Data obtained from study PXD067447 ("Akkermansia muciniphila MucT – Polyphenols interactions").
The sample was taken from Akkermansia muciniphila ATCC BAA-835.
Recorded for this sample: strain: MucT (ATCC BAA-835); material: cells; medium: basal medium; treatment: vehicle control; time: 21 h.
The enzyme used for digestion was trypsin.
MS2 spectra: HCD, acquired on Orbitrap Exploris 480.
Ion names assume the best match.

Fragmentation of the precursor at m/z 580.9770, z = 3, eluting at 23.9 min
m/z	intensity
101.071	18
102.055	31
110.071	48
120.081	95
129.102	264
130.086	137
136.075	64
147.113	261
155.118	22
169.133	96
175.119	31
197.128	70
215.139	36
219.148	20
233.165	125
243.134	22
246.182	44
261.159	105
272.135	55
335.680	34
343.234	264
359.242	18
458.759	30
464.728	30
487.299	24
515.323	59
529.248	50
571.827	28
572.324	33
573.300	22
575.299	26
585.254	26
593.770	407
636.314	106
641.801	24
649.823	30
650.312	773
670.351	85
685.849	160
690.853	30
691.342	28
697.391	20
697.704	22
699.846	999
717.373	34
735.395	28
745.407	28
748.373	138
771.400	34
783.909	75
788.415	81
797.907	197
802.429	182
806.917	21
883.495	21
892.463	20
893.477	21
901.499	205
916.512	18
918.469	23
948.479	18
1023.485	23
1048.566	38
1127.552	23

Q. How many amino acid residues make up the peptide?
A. 14 residues long.

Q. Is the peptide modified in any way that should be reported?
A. No, none.

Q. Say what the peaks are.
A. 147.11 = y1; 246.18 = y2; 343.23 = y3; 735.40 = y12^2; 272.14 = b2; 464.73 = b7^2; 529.25 = b8^2; 593.77 = b9^2; 650.31 = b10^2; 699.85 = b11^2; 748.37 = b12^2; 797.91 = b13^2; 129.10 = y1-18; 130.09 = y1-17; 783.91 = y13-18^2; 585.25 = b9-17^2; 641.80 = b10-17^2; 575.30 = precursor-17^3; 169.13 = int(VP-28); 197.13 = int(VP); 215.14 = int(EL-28); 243.13 = int(EL); 102.06 = E immonium

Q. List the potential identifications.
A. RDERELEEELVPVK (confidence 99%)

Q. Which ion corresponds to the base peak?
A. The peak at m/z 699.846 is b11^2: the first 11 residues (RDERELEEELV), charge 2+.